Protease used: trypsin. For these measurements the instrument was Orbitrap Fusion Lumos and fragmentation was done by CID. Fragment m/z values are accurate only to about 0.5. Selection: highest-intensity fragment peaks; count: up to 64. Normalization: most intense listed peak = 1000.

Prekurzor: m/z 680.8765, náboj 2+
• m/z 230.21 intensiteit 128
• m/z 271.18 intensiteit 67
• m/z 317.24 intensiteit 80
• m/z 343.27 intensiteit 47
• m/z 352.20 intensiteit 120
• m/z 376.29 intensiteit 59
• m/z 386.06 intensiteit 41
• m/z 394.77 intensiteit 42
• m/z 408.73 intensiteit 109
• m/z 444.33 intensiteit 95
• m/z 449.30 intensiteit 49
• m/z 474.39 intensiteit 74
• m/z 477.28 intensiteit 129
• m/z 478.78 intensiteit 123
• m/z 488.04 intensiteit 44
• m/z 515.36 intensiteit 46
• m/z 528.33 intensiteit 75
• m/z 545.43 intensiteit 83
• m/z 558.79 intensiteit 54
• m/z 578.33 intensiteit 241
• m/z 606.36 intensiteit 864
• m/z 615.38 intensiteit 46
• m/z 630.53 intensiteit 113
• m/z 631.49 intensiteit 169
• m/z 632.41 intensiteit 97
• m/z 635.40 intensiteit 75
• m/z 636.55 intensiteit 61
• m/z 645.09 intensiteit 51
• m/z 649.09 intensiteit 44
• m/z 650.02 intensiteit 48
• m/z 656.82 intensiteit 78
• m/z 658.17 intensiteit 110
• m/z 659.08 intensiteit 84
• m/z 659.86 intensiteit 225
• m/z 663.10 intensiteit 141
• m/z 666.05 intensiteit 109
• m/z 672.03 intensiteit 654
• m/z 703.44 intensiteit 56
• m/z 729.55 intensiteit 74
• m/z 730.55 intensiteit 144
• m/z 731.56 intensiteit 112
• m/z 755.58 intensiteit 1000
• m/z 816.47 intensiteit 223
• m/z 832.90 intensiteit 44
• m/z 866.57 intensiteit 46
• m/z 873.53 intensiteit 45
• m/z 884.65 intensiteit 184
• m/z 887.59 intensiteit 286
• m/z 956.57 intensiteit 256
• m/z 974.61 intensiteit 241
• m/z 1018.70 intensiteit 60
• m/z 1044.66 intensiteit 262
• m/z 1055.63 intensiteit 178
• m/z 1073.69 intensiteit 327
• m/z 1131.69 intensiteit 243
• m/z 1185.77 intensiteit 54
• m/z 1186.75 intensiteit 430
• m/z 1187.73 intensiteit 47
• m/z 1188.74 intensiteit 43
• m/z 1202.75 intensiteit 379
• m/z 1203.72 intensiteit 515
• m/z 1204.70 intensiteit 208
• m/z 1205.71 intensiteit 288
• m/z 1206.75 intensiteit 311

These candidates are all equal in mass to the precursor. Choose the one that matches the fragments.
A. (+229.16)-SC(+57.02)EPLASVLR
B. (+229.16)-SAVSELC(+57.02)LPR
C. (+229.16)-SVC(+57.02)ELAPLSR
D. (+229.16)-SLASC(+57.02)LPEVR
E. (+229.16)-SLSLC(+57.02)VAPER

A ((+229.16)-SC(+57.02)EPLASVLR).

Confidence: confident, 99%
Peaks accounted for: y7 at 755.58, b3 at 606.36, p-H2O++ at 672.03, b9 at 1186.75, b8 at 1073.69, b6 at 887.59, y9 at 1044.66, b7-H2O at 956.57, b7 at 974.61, a3 at 578.33, b5 at 816.47, y8 at 884.65, b8-H2O at 1055.63, b2 at 477.28, y5 at 545.43, b1 at 317.24, y5-NH3 at 528.33, y4 at 474.39, y2-NH3 at 271.18, b4 at 703.44, a2 at 449.30, b9 isotope at 1187.73, y8-H2O at 866.57